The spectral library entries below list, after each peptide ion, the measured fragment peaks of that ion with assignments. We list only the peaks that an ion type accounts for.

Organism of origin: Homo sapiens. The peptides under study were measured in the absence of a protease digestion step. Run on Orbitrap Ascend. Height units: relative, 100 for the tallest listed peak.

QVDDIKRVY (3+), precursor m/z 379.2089
136.076 ... 98% immonium Y; 437.251 ... 45% y3; 440.178 ... 36% b4-H2O; 504.282 ... 12% y8++; 548.321 ... 8% y4-NH3; 565.347 ... 100% y4
678.430 ... 100% y5; 793.464 ... 23% y6; 908.487 ... 61% y7
Match confidence: confident, 99%

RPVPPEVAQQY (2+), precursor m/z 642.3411
136.076 ... 17% immonium Y; 182.081 ... 22% y1; 200.103 ... 12% internal-AQ; 254.162 ... 6% b2; 257.125 ... 8% internal-QQ; 292.129 ... 32% y2-H2O
293.114 ... 16% y2-NH3; 310.140 ... 15% y2; 353.230 ... 28% b3; 421.172 ... 6% y3-NH3; 423.223 ... 6% internal-VPPE; 423.746 ... 14% b8++
487.776 ... 10% b9++; 525.265 ... 6% internal-PEVAQ; 676.377 ... 58% b6; 747.450 ... 7% a7; 775.448 ... 100% b7; 818.488 ... 11% a8
846.485 ... 79% b8; 931.453 ... 23% y8; 946.544 ... 13% a9; 974.544 ... 74% b9; 1102.599 ... 28% b10
Match confidence: confident, 99%

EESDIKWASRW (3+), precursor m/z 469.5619
159.092 ... 19% immonium W; 231.098 ... 9% a2; 241.083 ... 12% b2-H2O; 417.225 ... 14% y6++; 443.141 ... 7% b4-H2O; 448.230 ... 22% y3
473.767 ... 11% y7++; 519.268 ... 52% y4; 574.800 ... 10% y9++; 705.347 ... 100% y5; 833.444 ... 13% y6
Match confidence: confident, 99%